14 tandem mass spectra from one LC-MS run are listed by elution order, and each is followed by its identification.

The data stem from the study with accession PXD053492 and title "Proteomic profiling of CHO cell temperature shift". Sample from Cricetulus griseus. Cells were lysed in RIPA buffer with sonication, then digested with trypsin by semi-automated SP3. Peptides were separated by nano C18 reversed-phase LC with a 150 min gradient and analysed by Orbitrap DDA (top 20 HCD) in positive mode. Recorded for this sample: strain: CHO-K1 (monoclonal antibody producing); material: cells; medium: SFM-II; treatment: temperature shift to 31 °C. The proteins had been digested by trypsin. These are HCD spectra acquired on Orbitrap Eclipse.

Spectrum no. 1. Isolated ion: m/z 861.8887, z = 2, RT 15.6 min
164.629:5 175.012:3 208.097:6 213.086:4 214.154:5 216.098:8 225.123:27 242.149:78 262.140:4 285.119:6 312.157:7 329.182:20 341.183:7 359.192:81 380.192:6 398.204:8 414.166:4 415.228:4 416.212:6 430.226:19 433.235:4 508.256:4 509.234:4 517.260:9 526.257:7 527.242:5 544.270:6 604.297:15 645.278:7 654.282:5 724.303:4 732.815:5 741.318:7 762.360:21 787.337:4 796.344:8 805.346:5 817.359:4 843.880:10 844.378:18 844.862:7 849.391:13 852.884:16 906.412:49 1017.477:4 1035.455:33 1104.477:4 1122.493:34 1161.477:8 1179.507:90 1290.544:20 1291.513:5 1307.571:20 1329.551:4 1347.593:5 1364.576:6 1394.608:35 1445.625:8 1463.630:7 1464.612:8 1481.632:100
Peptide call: LQSSQGSEGSGTSSAPDK - confident
Fragment annotation:
- y2+, 262.140
- y3+, 359.192
- y4+, 430.226
- y5+, 517.260
- y6+, 604.297
- y8+, 762.360
- y9+, 849.391
- y10+, 906.412
- y11+, 1035.455
- y12+, 1122.493
- y13+, 1179.507
- y14+, 1307.571
- y14++, 654.282
- y15+, 1394.608
- y16+, 1481.632
- y16++, 741.318
- y17++, 805.346
- b2+, 242.149
- b3+, 329.182
- b4+, 416.212
- b5+, 544.270
- b8+, 817.359
- b15+, 1364.576
- y3-H2O+, 341.183
- y11-H2O++, 509.234
- y12-H2O+, 1104.477
- y14-NH3+, 1290.544
- y14-H2O++, 645.278
- y16-H2O+, 1463.630
- y16-NH3+, 1464.612
- y16-NH3++, 732.815
- y17-H2O++, 796.344
- b2-NH3+, 225.123
- b3-NH3+, 312.157
- b4-H2O+, 398.204
- b5-H2O+, 526.257
- b5-NH3+, 527.242
- a2+, 214.154
- prec-H2O++, 852.884
- int. PD, 213.086
- int. QS, 216.098

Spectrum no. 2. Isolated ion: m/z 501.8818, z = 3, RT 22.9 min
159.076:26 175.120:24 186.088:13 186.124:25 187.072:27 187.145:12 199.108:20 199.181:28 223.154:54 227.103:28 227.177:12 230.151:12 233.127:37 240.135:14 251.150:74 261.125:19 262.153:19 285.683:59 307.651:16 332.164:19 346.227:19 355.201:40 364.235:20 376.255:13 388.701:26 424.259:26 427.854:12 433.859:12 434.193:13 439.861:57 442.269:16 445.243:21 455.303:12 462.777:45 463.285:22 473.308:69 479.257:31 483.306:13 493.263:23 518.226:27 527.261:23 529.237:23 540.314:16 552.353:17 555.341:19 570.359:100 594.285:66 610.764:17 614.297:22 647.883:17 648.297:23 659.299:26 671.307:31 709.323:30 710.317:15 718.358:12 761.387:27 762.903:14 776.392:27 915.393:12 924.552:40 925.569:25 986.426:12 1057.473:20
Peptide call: ADPYAADEGSGEGHK - confident
Fragment annotation:
- y5+, 527.261
- y6+, 614.297
- y6++, 307.651
- y7+, 671.307
- y9+, 915.393
- y10+, 986.426
- y11+, 1057.473
- y11++, 529.237
- y12++, 610.764
- y13++, 659.299
- b2+, 187.072
- b5+, 518.226
- a2+, 159.076

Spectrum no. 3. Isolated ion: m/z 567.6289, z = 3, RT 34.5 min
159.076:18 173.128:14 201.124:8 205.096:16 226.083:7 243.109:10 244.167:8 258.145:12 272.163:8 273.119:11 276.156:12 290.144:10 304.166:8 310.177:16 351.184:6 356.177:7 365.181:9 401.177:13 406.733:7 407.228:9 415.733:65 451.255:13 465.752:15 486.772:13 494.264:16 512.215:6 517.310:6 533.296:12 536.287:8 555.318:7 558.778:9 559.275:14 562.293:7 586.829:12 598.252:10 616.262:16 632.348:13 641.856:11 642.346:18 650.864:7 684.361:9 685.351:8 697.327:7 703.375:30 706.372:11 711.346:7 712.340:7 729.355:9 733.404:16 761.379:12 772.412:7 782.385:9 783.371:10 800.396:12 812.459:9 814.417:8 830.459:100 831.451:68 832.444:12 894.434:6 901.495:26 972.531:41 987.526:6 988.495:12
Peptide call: TGNQQSIAAPTVKEEK - confident
Fragment annotation:
- y2+, 276.156
- y4+, 533.296
- y6+, 733.404
- y7+, 830.459
- y7++, 415.733
- y8+, 901.495
- y8++, 451.255
- y9+, 972.531
- y9++, 486.772
- y11++, 586.829
- y12++, 650.864
- b2+, 159.076
- b3+, 273.119
- b4+, 401.177
- b6+, 616.262
- b7+, 729.355
- b8+, 800.396
- y2-H2O+, 258.145
- y7-H2O+, 812.459
- y7-H2O++, 406.733
- y7-NH3++, 407.228
- y12-H2O++, 641.856
- y12-NH3++, 642.346
- y13-NH3++, 706.372
- b5-NH3+, 512.215
- b6-H2O+, 598.252
- b7-H2O+, 711.346
- b8-H2O+, 782.385
- b8-NH3+, 783.371
- int. SI-CO, 173.128
- int. SI, 201.124
- int. NQ, 243.109
Probably mixed in: FGVQADRVDK, 2+, precursor 567.80. Ions: b2+ 205.096, b3+ 304.166, y4+ 517.310, y6+ 703.375, y9+ 987.526

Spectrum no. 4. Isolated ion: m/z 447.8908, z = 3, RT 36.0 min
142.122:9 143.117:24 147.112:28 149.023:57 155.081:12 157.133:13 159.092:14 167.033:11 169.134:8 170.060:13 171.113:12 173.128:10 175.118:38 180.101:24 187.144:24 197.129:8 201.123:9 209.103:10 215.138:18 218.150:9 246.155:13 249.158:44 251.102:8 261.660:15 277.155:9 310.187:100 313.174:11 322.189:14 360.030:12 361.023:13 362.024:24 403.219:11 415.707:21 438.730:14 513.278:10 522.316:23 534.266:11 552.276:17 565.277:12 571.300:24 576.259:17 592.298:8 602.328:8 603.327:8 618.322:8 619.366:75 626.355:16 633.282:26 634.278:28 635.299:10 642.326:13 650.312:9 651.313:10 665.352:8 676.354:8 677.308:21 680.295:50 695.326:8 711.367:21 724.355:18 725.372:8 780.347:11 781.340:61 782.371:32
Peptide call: RDLQEEPAPMR - probable
Fragment annotation:
- y1+, 175.118
- y3+, 403.219
- y5+, 571.300
- b4+, 513.278
- b5+, 642.326

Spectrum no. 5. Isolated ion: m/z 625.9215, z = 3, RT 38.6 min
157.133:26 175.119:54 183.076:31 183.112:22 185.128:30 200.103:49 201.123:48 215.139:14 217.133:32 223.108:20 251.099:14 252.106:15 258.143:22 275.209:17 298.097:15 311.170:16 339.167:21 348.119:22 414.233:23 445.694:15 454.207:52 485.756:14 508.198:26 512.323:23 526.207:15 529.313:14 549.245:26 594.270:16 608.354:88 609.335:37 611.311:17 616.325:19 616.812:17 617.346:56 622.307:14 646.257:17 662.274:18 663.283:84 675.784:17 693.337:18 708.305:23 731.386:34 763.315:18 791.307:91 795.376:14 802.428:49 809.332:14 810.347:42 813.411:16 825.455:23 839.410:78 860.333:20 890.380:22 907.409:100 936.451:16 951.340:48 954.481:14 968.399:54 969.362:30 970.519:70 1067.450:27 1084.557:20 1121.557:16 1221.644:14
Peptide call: EVC(cam)HPGEC(cam)PFNC(cam)NQK - probable
Fragment annotation:
- y4+, 549.245
- y5+, 663.283
- y6+, 810.347
- y7+, 907.409
- y7++, 454.207
- y8+, 1067.450
- y11++, 675.784
- b4+, 526.207
- b7+, 809.332
- b8+, 969.362
- y2-NH3+, 258.143
- y5-NH3+, 646.257
- y7-NH3+, 890.380
- y7-NH3++, 445.694
- b4-H2O+, 508.198
- b6-H2O+, 662.274
- b7-H2O+, 791.307
- b8-H2O+, 951.340
- a2+, 201.123

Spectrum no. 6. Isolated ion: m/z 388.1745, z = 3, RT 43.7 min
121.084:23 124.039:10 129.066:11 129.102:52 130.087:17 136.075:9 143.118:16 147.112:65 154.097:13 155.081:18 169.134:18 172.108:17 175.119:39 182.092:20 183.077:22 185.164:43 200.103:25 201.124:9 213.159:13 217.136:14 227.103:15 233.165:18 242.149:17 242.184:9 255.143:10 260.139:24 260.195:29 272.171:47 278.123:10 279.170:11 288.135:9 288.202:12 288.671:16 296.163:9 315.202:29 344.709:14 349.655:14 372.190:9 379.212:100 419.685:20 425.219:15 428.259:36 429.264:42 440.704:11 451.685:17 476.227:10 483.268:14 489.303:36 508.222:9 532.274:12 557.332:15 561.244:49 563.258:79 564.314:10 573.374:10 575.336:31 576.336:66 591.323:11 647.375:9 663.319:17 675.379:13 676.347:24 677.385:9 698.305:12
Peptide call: FLGM(ox)HPC(cam)ER - probable
Fragment annotation:
- y1+, 175.119
- y4+, 561.244
- y5+, 698.305
- y5++, 349.655
- y7++, 451.685
- y8++, 508.222
- y7-CH4SO++, 419.685
- y8-CH4SO++, 476.227
- a2+, 233.165

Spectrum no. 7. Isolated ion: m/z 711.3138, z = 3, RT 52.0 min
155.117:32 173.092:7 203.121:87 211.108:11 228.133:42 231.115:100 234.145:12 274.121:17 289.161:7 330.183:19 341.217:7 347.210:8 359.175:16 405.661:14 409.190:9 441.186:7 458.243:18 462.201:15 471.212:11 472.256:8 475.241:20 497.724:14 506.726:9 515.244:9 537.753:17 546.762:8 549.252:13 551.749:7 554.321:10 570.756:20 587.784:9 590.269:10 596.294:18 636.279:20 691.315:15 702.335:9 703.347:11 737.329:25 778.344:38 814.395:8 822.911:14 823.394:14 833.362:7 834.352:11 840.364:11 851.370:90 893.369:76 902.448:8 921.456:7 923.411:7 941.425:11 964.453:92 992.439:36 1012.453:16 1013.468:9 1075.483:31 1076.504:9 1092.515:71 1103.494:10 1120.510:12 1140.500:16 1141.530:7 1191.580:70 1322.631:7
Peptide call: LPC(cam)HSSSATAQVDSTDWGGR - confident
Fragment annotation:
- y3+, 289.161
- y4+, 475.241
- y5+, 590.269
- y6+, 691.315
- y7+, 778.344
- y8+, 893.369
- y9+, 992.439
- y10+, 1120.510
- b8+, 840.364
- b9+, 941.425
- b9++, 471.212
- b10+, 1012.453
- b10++, 506.726
- b11+, 1140.500
- b11++, 570.756
- y10-NH3+, 1103.494
- y10-H2O++, 551.749
- b9-H2O+, 923.411
- b9-H2O++, 462.201
- b10-H2O++, 497.724

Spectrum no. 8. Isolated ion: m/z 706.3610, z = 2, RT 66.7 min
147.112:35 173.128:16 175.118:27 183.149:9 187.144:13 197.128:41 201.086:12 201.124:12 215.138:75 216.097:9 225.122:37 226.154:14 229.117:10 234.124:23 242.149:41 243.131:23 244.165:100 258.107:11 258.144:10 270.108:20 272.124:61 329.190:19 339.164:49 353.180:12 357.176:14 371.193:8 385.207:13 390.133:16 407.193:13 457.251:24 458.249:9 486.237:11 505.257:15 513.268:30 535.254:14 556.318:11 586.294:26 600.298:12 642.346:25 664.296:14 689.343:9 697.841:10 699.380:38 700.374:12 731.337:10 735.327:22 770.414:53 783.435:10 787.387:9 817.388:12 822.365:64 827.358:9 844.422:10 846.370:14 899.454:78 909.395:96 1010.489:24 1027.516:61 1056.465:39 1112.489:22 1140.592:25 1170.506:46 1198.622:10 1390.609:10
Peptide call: AAELQEALEQGPR - confident
Fragment annotation:
- y1+, 175.118
- y3+, 329.190
- y4+, 457.251
- y5+, 586.294
- y6+, 699.380
- y7+, 770.414
- y8+, 899.454
- y9+, 1027.516
- y10+, 1140.592
- b3+, 272.124
- b4+, 385.207
- b5+, 513.268
- y9-NH3+, 1010.489
- y9-H2O++, 505.257
- prec-NH3++, 697.841
- int. ELQ-H2O, 353.180
- int. ELQ, 371.193
Probably mixed in: ELNFSSAEQMEK, 2+, precursor 706.82. Ions: y1+ 147.112, b3+ 357.176, y3+ 407.193, y4+ 535.254, y5+ 664.296, y7+ 822.365, y8+ 909.395, y9+ 1056.465, y10+ 1170.506

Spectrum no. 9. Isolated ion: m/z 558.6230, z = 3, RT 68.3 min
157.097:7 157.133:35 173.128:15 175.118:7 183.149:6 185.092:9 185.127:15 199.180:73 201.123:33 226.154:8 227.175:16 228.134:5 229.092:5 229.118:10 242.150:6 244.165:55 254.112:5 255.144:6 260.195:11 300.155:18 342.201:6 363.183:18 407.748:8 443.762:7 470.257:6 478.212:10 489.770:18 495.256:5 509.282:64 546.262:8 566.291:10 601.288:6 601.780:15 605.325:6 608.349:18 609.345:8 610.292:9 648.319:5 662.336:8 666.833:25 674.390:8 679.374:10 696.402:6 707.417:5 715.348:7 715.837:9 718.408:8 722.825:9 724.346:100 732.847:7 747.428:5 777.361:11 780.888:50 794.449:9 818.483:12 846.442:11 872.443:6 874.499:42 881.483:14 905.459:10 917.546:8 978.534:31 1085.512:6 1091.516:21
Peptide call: LLDLQGEKDALDSEK - confident
Fragment annotation:
- y3+, 363.183
- y4+, 478.212
- y6+, 662.336
- y7+, 777.361
- y8+, 905.459
- y10+, 1091.516
- y10++, 546.262
- y11++, 610.292
- y12++, 666.833
- y13++, 724.346
- y14++, 780.888
- b2+, 227.175
- b3+, 342.201
- y11-H2O++, 601.288
- y11-NH3++, 601.780
- y13-H2O++, 715.348
- y13-NH3++, 715.837
- a2+, 199.180
- int. DAL, 300.155
- int. LDLQ, 470.257

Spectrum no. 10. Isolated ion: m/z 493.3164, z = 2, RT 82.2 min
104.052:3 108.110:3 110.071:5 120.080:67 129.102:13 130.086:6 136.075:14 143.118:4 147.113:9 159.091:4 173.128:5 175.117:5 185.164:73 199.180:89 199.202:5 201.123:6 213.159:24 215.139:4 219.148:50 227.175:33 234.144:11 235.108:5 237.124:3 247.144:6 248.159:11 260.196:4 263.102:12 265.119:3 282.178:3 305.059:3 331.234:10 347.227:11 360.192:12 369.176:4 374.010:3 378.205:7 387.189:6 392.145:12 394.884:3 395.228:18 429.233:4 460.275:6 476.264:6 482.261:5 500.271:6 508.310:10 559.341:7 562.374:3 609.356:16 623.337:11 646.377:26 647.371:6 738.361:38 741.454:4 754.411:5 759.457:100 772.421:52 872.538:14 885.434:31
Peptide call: IILSVEALK - confident
Fragment annotation:
- y1+, 147.113
- y2+, 260.196
- y3+, 331.234
- y4+, 460.275
- y5+, 559.341
- y6+, 646.377
- y7+, 759.457
- y8+, 872.538
- b2+, 227.175
- y1-H2O+, 129.102
- y1-NH3+, 130.086
- y7-H2O+, 741.454
- a2+, 199.180
- int. SVEA, 387.189
- int. LSVE, 429.233
Probably mixed in: VFDFELSK, 2+, precursor 492.75. Ions: y2+ 234.144, b2+ 247.144, y3+ 347.227, y5+ 623.337, y6+ 738.361, y7+ 885.434

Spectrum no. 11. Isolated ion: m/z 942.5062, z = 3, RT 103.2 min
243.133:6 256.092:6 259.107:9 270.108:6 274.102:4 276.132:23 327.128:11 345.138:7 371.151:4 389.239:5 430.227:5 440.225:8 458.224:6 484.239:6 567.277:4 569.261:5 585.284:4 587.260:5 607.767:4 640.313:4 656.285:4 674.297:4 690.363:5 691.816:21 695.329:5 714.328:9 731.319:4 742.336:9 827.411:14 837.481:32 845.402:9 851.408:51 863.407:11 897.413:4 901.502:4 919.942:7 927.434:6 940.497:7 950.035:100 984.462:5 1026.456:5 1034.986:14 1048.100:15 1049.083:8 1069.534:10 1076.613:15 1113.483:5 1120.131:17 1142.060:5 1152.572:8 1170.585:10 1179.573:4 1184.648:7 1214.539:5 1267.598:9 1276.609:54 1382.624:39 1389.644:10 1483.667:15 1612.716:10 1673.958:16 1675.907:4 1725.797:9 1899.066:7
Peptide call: GESALESGPVPGAPGGGPVHAVTVVTLLEK - probable
Fragment annotation:
- y3+, 389.239
- y17+, 1673.958
- y17++, 837.481
- y19++, 901.502
- y20+, 1899.066
- y20++, 950.035
- y22++, 1048.100
- y23++, 1076.613
- y24++, 1120.131
- y25++, 1184.648
- b3+, 274.102
- b4+, 345.138
- b5+, 458.224
- b6+, 587.260
- b7+, 674.297
- b8+, 731.319
- b10+, 927.434
- b3-H2O+, 256.092
- b4-H2O+, 327.128
- b6-H2O+, 569.261
- b7-H2O+, 656.285
- a5+, 430.227
Probably mixed in: FQPGDTLTEILETPATSEQEAEHQR, 3+, precursor 943.11. Ions: b2+ 276.132, y5+ 640.313, y7+ 897.413, y8+ 1026.456, y9+ 1113.483, y10+ 1214.539, y12+ 1382.624, y13+ 1483.667, y14+ 1612.716, y15+ 1725.797

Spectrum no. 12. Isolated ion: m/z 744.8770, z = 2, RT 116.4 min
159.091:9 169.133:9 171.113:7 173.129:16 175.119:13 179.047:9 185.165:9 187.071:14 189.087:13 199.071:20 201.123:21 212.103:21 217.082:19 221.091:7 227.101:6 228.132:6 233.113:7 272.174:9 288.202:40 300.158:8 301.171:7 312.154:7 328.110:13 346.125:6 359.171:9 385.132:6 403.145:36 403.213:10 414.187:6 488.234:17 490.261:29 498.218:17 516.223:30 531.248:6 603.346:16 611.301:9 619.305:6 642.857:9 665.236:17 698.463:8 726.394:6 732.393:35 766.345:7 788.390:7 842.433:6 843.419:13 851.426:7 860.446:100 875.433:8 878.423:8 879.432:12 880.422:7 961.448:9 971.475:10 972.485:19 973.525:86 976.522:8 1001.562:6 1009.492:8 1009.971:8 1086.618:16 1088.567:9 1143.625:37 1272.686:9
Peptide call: DTEGLIQEISDLR - confident
Fragment annotation:
- y1+, 175.119
- y2+, 288.202
- y4+, 490.261
- y5+, 603.346
- y6+, 732.393
- y7+, 860.446
- y8+, 973.525
- y9+, 1086.618
- y10+, 1143.625
- y11+, 1272.686
- b2+, 217.082
- b3+, 346.125
- b4+, 403.145
- b5+, 516.223
- y7-H2O+, 842.433
- y7-NH3+, 843.419
- b2-H2O+, 199.071
- b3-H2O+, 328.110
- b4-H2O+, 385.132
- b5-H2O+, 498.218
- b6-H2O+, 611.301
- a2+, 189.087
- a5+, 488.234
- int. GL, 171.113
- int. IS-CO, 173.129
- int. EG, 187.071
- int. IS, 201.123

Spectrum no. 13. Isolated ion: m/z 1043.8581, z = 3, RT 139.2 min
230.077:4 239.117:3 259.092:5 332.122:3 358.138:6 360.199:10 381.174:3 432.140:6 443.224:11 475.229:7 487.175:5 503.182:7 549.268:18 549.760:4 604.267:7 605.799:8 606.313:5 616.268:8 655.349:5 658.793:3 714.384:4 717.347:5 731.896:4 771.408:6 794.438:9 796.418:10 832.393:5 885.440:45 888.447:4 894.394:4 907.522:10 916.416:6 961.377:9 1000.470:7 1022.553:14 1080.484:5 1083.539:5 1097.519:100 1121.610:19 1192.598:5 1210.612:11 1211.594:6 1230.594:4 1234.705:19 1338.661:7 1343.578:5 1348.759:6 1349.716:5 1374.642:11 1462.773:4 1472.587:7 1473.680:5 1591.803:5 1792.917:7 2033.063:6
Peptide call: DTLITHLLDVLNNEEAQLPDPAIEDQGR - confident
Fragment annotation:
- y3+, 360.199
- y4+, 475.229
- y5+, 604.267
- y6+, 717.347
- y8+, 885.440
- y8++, 443.224
- y9+, 1000.470
- y10+, 1097.519
- y10++, 549.268
- y11+, 1210.612
- y11++, 605.799
- y12+, 1338.661
- b7+, 794.438
- b8+, 907.522
- b9+, 1022.553
- b10+, 1121.610
- b11+, 1234.705
- b12+, 1348.759
- b13+, 1462.773
- b13++, 731.896
- b14+, 1591.803
- b14++, 796.418
- b18+, 2033.063
- y10-NH3+, 1080.484
- y11-H2O+, 1192.598
- int. EE, 259.092
- int. PDPA, 381.174
- int. NNEE, 487.175

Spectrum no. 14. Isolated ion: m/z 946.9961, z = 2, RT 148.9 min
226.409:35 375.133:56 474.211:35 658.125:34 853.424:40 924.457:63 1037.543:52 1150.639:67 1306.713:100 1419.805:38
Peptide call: DMQVLGVLLAEMVFATR - probable
Fragment annotation:
- y7+, 853.424
- y8+, 924.457
- y9+, 1037.543
- y10+, 1150.639
- y12+, 1306.713
- y13+, 1419.805
- b3+, 375.133